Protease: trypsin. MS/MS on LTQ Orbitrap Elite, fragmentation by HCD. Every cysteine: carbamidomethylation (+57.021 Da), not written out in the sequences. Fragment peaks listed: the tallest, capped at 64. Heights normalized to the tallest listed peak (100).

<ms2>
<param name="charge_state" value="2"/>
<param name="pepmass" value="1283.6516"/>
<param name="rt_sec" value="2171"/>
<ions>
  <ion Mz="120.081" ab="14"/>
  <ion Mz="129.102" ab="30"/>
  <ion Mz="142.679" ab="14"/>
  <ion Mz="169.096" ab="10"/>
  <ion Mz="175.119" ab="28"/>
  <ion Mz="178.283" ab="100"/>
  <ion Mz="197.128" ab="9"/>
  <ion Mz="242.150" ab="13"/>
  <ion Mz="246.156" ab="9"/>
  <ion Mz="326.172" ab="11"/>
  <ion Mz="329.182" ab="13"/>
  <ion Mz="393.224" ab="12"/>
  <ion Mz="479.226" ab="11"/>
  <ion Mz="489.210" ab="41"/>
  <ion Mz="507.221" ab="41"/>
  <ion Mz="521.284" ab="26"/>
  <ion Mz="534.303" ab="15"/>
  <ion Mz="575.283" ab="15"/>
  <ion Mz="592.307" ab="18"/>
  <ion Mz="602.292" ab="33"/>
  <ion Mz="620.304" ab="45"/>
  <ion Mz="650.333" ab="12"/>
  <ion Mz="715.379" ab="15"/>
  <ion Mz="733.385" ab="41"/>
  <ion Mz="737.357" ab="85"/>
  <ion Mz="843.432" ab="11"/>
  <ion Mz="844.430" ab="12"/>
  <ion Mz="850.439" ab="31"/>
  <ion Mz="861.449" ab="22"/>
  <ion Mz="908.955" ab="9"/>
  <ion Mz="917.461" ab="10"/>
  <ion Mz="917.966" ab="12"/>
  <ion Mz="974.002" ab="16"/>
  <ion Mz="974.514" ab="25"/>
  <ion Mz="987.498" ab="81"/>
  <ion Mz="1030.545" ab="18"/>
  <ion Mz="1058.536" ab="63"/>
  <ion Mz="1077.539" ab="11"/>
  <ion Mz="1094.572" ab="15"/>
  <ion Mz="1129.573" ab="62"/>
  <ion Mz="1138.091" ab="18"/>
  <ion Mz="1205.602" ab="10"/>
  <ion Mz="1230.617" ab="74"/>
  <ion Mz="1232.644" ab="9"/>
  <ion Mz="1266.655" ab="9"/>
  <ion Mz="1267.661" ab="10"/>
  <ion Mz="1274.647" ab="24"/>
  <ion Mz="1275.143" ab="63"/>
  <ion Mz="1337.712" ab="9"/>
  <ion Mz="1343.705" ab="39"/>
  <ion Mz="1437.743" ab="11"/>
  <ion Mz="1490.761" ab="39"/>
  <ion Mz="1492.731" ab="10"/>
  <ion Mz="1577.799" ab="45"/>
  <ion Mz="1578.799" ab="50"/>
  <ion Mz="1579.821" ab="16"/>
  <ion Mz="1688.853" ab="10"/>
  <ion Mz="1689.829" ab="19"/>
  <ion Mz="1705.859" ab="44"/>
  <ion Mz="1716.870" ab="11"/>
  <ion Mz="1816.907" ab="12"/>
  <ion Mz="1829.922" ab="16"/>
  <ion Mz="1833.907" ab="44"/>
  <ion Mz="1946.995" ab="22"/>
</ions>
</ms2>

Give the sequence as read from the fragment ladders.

The precursor ion at m/z 1283.6516 carries charge 2+, so its neutral mass is 2565.289 Da.

y series, reading in from the C-terminus, initial value water plus a proton (19.018):
y1 175.119: +156.101 = R
y2 246.156: +71.037 = A
y3 393.224: +147.068 = F
y4 521.284: +128.060 = Q
y5 650.333: +129.049 = E
y6 737.357: +87.024 = S
y7 850.439: +113.082 = L/I
y8 987.498: +137.059 = H
y9 1058.536: +71.038 = A
y10 1129.573: +71.037 = A
y11 1230.617: +101.044 = T
y12 1343.705: +113.088 = L/I
y13 1490.761: +147.056 = F
y14 1577.799: +87.038 = S
y15 1705.859: +128.060 = Q
y16 1833.907: +128.048 = Q
y17 1946.995: +113.088 = L/I
From the last y ion up to MH+: 619.30 = an open gap

From the N-terminus, the b series, with one proton (1.007) as its origin:
b? 507.221: +506.214 = an open gap
b? 620.304: +113.083 = L/I
b? 733.385: +113.081 = L/I
b? 861.449: +128.064 = Q
b? 1437.743: +576.294 = an open gap
b? 1579.821: +142.078 = perhaps A + A
b? 1716.870: +137.049 = H

These singly charged ions give only part of the sequence: [506.214 Da]LLQQSFLTAAHLSEQFAR. L = Leu or Ile.

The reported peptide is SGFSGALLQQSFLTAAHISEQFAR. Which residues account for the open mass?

506.214 = SGFSGA (calculated 506.213)
Whole peptide: calculated 2565.298 Da, measured 2565.289.

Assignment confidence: almost certain
Ions assigned:
ion	m/z
imm F	120.081
y1	175.119
internal-LQ	242.150
y2	246.156
internal-SGAL	329.182
y3	393.224
a6	479.226
b6-H2O	489.210
b6	507.221
y4	521.284
a7	592.307
b7-H2O	602.292
b7	620.304
y5	650.333
b8-H2O	715.379
b8	733.385
y6	737.357
b9-H2O	843.432
b9-NH3	844.430
y7	850.439
b9	861.449
y16-NH3++	908.955
y16++	917.461
y16++ 13C	917.966
y17++	974.002
y8	987.498
y18++	1030.545
y9	1058.536
y20++	1094.572
y10	1129.573
y21++	1138.091
b12-H2O	1205.602
y11	1230.617
p-H2O++	1274.647
p-NH3++	1275.143
y12	1343.705
b14	1437.743
y13	1490.761
y14	1577.799
y14 13C	1578.799
b16	1579.821
y15-NH3	1688.853
y15	1705.859
b17	1716.870
y16-NH3	1816.907
b18	1829.922
y16	1833.907
y17	1946.995